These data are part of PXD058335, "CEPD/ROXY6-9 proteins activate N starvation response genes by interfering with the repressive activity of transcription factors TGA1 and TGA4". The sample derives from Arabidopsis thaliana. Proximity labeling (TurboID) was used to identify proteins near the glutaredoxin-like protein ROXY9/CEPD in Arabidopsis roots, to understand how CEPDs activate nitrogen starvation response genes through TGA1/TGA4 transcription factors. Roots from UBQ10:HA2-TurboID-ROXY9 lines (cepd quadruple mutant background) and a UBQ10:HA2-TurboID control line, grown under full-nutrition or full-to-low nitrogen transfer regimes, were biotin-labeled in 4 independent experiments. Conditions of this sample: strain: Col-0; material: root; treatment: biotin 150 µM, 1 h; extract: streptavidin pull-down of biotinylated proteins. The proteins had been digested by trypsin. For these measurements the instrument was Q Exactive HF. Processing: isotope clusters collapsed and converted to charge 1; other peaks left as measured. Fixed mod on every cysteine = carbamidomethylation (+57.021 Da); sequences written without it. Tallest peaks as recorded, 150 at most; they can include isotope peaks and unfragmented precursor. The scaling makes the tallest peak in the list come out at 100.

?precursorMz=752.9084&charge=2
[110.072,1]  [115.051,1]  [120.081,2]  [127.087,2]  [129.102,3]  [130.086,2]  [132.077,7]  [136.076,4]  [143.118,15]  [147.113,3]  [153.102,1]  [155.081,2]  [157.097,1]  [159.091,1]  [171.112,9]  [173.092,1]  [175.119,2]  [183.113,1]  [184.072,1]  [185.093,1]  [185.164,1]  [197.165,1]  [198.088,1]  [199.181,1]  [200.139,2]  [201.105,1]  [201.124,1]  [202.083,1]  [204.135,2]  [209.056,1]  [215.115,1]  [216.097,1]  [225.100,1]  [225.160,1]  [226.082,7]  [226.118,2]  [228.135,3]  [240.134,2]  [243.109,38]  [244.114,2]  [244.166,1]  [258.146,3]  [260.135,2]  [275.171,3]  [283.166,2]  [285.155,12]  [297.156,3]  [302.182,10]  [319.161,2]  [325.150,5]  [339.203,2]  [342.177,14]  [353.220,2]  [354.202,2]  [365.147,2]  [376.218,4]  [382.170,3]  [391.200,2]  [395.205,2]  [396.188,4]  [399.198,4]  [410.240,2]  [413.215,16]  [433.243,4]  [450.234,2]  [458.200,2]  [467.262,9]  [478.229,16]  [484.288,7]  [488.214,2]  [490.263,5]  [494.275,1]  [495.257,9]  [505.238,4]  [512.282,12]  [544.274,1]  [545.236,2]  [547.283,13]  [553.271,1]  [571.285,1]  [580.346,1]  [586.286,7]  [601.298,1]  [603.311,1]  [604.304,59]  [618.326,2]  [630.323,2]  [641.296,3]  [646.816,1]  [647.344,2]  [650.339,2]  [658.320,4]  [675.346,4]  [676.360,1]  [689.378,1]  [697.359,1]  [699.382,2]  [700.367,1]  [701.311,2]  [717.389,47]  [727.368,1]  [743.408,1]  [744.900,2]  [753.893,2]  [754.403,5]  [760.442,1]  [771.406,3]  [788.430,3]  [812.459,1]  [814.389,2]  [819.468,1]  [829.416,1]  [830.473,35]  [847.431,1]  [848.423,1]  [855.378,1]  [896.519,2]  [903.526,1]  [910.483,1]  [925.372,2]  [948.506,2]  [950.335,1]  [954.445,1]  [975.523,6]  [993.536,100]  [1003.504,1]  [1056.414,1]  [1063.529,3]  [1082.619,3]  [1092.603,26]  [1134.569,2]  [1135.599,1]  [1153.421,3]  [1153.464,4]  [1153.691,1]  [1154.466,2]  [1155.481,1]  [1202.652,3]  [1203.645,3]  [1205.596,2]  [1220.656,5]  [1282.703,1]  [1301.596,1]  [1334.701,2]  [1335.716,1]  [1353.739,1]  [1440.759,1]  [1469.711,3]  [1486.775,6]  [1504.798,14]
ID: GINQVYIIGGGGTQK (firm, 99%)
Mods: none
Formula: C66H109N19O21
Error: -1.5 ppm
Intensity explained: 69%
Bond coverage: 13 of 14
From protein: ATP-dependent 6-phosphofructokinase 4, chloroplastic (PFK4, Q9FKG3)
Position in protein: 231-245
Ions assigned: int GG = 115.051, y1-H2O = 129.102, y1-NH3 = 130.086, imm Y = 136.076, a2 = 143.118, y1 = 147.113, b2-H2O = 153.102, b2 = 171.112, int GGT-H2O = 198.088, int IN-CO = 200.139, int NQ-CO = 215.115, int GGT = 216.097, int IN = 228.135, int NQ = 243.109, int NQ isotope = 244.114, y2-NH3 = 258.146, y2 = 275.171, b3 = 285.155, int NQV = 342.177, y3 = 376.218, int QVY = 391.200, b4-H2O = 395.205, b4-NH3 = 396.188, b4 = 413.215, y4 = 433.243, a5 = 484.288, y5 = 490.263, b5-H2O = 494.275, b5-NH3 = 495.257, int NQVY = 505.238, b5 = 512.282, y6 = 547.283, y7 = 604.304, b6-NH3 = 658.320, b6 = 675.346, y8-H2O = 699.382, y8-NH3 = 700.367, y8 = 717.389, b7-NH3 = 771.406, b7 = 788.430, y9-H2O = 812.459, y9 = 830.473, y10-H2O = 975.523, y10 = 993.536, y11 = 1092.603, y12-H2O = 1202.652, y12-NH3 = 1203.645, y12 = 1220.656, y13 = 1334.701